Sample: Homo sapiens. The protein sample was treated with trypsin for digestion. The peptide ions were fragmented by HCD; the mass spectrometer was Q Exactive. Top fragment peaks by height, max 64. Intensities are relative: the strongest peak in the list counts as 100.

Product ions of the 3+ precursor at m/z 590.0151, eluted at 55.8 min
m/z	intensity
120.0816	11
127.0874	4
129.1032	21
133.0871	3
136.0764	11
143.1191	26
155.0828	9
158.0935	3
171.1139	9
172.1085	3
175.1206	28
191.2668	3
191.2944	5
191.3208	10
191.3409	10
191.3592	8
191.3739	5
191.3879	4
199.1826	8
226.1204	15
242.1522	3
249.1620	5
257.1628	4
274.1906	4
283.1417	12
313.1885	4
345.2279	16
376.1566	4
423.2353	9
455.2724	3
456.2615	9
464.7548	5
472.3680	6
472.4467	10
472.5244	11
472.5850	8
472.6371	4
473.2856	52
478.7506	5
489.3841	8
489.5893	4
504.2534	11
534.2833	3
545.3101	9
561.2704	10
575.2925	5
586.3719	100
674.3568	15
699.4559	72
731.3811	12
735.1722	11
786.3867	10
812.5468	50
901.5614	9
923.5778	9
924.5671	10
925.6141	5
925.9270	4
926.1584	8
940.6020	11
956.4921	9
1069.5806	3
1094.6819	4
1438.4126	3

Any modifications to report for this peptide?
Yes. Reportable: oxidation on M4.

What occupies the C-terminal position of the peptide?
Arginine, i.e. R.

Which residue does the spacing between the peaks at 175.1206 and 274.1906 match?
For a gap of 99.0700, the match is valine (V), with residue mass 99.0684.

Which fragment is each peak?
y5 (586.3719), y6 (699.4559), y4 (473.2856), y7 (812.5468), y1 (175.1206), a2 (143.1191), y3 (345.2279), internal-PQ (226.1204), b6 (674.3568), b7 (731.3811), internal-GPQ (283.1417), internal-VKM[+15.9949]E (504.2534), y8 (940.6020), b2 (171.1139), y8-17 (923.5778), y4-17 (456.2615), internal-GP (155.0828), b9 (956.4921), b9^2 (478.7506), b5 (575.2925), internal-LQA (313.1885), y2 (274.1906), internal-M[+15.9949]EV (376.1566), y10 (1094.6819), y2-17 (257.1628), internal-GP-28 (127.0874), internal-QL (242.1522), b10 (1069.5806), y1-17 (158.0935)

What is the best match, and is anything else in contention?
AVKM[+15.9949]EVGPQLLLQAVR, 99%

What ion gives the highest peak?
m/z 586.3719 is labelled y5, which refers to the last 5 residues (LQAVR), charge 1+.

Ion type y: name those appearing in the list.
y1, y2, y3, y4, y5, y6, y7, y8 and y10.

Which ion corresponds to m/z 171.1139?
Ion b2 is the peak at m/z 171.1139: the first 2 residues (AV), charge 1+.